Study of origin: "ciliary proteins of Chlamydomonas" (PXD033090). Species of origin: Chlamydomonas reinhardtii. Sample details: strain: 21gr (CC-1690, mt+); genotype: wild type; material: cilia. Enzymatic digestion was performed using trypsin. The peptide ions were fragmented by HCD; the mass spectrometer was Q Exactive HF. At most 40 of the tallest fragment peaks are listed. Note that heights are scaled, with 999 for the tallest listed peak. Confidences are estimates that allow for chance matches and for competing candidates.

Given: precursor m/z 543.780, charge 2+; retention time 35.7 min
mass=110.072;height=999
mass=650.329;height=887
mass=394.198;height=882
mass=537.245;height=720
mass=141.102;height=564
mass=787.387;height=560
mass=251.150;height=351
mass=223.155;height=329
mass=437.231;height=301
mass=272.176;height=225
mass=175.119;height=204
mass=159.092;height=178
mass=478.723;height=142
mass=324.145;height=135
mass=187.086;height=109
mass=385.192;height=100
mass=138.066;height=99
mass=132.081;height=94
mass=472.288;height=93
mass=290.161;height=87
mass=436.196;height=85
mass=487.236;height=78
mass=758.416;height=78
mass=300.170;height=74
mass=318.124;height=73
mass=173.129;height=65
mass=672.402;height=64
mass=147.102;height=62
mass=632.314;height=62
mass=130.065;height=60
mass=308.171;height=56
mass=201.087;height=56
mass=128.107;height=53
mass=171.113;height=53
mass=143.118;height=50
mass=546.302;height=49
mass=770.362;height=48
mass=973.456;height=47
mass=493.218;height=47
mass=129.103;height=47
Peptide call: LWHLTTC[Carbamidomethyl]R
Match confidence: near certain
Molecular formula: C48H75N15O12S
Calculated monoisotopic mass: 1085.5440 Da
Bonds covered: 6 of 7
Observed mass: 1085.545 Da
Stretches of unproven order: T6-C7
Peak assignments:
mass=110.072;height=999 = H immonium
mass=650.329;height=887 = y5
mass=394.198;height=882 = y6++
mass=537.245;height=720 = y4
mass=141.102;height=564 = ?
mass=787.387;height=560 = y6
mass=251.150;height=351 = int HL
mass=223.155;height=329 = int HL-CO
mass=437.231;height=301 = b3
mass=272.176;height=225 = a2
mass=175.119;height=204 = y1
mass=159.092;height=178 = W immonium
mass=478.723;height=142 = y7-NH3++
mass=324.145;height=135 = int WH
mass=187.086;height=109 = ?
mass=385.192;height=100 = y6-H2O++
mass=138.066;height=99 = ?
mass=132.081;height=94 = ?
mass=472.288;height=93 = ?
mass=290.161;height=87 = ?
mass=436.196;height=85 = y3
mass=487.236;height=78 = y7++
mass=758.416;height=78 = ?
mass=300.170;height=74 = b2
mass=318.124;height=73 = y2-NH3
mass=173.129;height=65 = ?
mass=672.402;height=64 = ?
mass=147.102;height=62 = ?
mass=632.314;height=62 = y5-H2O
mass=130.065;height=60 = ?
mass=308.171;height=56 = ?
mass=201.087;height=56 = ?
mass=128.107;height=53 = ?
mass=171.113;height=53 = ?
mass=143.118;height=50 = ?
mass=546.302;height=49 = ?
mass=770.362;height=48 = y6-NH3
mass=973.456;height=47 = ?
mass=493.218;height=47 = ?
mass=129.103;height=47 = ?